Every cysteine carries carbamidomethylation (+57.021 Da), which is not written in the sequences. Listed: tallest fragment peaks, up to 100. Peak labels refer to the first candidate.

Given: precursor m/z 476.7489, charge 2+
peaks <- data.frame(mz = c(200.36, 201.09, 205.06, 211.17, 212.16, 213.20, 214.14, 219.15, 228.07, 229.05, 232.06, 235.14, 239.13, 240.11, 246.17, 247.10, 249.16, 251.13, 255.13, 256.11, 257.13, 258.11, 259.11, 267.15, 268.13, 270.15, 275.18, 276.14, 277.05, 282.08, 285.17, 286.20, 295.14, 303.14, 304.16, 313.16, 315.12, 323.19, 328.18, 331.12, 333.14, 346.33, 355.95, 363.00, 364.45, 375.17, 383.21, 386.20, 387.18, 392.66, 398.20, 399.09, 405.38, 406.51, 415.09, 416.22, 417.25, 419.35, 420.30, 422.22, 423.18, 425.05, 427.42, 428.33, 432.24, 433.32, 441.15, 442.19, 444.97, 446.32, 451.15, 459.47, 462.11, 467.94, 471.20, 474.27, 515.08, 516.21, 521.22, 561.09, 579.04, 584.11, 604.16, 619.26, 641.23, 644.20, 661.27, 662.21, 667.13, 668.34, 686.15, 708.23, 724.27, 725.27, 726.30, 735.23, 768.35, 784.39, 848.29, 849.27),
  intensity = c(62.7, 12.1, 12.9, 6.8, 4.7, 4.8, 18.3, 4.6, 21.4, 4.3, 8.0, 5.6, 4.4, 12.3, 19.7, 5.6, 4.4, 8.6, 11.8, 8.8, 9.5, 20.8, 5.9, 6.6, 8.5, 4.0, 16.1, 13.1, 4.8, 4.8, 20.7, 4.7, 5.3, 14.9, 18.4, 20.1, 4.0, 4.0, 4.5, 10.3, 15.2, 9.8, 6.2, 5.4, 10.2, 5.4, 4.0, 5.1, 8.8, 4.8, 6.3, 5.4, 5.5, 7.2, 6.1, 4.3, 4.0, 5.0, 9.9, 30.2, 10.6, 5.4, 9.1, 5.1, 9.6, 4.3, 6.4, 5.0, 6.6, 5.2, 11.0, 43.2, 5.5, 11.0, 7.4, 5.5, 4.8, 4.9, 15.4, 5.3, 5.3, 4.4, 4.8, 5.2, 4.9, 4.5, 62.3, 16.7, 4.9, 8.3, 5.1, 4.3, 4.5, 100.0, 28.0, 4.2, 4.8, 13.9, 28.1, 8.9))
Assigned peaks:
- b2-NH3, 211.17
- b2, 228.07
- a3 or y2-H2O, 257.13
- y2-NH3, 258.11
- b3-H2O, 267.15
- b3-NH3, 268.13
- y2, 275.18
- b3, 285.17
- b4-NH3, 415.09
- y3, 422.22
- y3 isotope, 423.18
- b4, 432.24
- precursor-H2O^2+, 467.94
- y4, 521.22
- b6-NH3, 661.27
- b6-NH3 isotope, 662.21
- y5, 668.34
- y6, 725.27
- y6 isotope, 726.30
Ranking:
* NIGM(ox)VFQK	0.99
Molecular formula: C42H69N11O12S
Precursor mass error: -1.6 ppm
Bond coverage: 5 of 7
Protein's organism: Bacillus subtilis
Precursor neutral mass: 951.483 Da

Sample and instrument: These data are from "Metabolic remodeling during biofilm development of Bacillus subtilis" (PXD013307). Biological source: Bacillus subtilis subsp. subtilis NCIB 3610 = ATCC 6051 = DSM 10. The sample: strain: NCIB 3610; material: pellicle biofilm cells; time: 28 h. The protease used was trypsin. Peptide fragmentation: HCD. Fragments were measured at unit resolution, so match them within 0.5 m/z.